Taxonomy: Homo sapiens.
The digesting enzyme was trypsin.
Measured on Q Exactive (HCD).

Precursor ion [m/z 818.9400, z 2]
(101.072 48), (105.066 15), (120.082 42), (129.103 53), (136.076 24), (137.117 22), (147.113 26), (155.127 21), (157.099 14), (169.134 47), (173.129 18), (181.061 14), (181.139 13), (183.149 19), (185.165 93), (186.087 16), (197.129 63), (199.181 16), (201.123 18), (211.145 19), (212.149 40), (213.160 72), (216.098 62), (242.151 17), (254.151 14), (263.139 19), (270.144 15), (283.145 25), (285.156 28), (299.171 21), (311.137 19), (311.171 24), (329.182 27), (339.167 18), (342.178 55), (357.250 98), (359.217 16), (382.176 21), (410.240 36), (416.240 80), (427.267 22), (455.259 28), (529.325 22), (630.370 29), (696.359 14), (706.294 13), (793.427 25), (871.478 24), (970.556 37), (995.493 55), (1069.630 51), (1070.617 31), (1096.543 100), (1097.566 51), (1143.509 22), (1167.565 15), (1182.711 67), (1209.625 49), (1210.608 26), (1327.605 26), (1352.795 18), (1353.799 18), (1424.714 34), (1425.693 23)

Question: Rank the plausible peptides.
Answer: VLSQLTSDYTIGFGK(+8)
ID confidence: 99%

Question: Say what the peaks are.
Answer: Imm-Q at 101.072, Imm-F at 120.082, Imm-Y at 136.076, y1-H2O+ at 137.117, y1+ at 155.127, a2+ at 185.165, y2+ at 212.149, b2+ at 213.160, int(LSQ-H2O) at 311.171, int(LSQ) at 329.182, y3+ at 359.217, b4-H2O+ at 410.240, y4+ at 416.240, y5+ at 529.325, y6+ at 630.370, y7+ at 793.427, y9+ at 995.493, y10+ at 1096.543, y11+ at 1209.625, y13+ at 1424.714